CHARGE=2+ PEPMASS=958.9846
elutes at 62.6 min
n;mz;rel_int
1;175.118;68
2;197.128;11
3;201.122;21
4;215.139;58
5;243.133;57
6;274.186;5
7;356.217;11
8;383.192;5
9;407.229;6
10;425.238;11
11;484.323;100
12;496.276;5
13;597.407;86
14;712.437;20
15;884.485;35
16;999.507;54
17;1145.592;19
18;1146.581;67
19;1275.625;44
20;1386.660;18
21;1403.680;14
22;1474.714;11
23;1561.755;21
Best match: EILSAQEFDGDN(+0.98)LPIVR, very strong
Modifications: deamidation on N12; Precursor mass error: +1.0 ppm; Bond coverage: 13 of 16; Order not fixed by the main ion series: E1-I2, G10-D11, P14-I15
Annotation: 484.323 = y4, 597.407 = y5, 175.118 = y1, 1146.581 = y10, 215.139 = a2, 243.133 = b2, 999.507 = y9, 1275.625 = y11, 884.485 = y8, 1561.755 = y14, 201.122 = int(LS), 712.437 = y6, 1386.660 = y12-NH3, 1403.680 = y12, 1474.714 = y13, 425.238 = b4-H2O, 356.217 = b3, 274.186 = y2, 496.276 = b5-H2O

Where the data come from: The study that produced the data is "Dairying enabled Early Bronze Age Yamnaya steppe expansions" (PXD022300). Conditions of this sample: organism: Homo sapiens; material: dental calculus (ancient). Peptides were produced with trypsin as the protease. The experiment used Q Exactive HF as its mass spectrometer.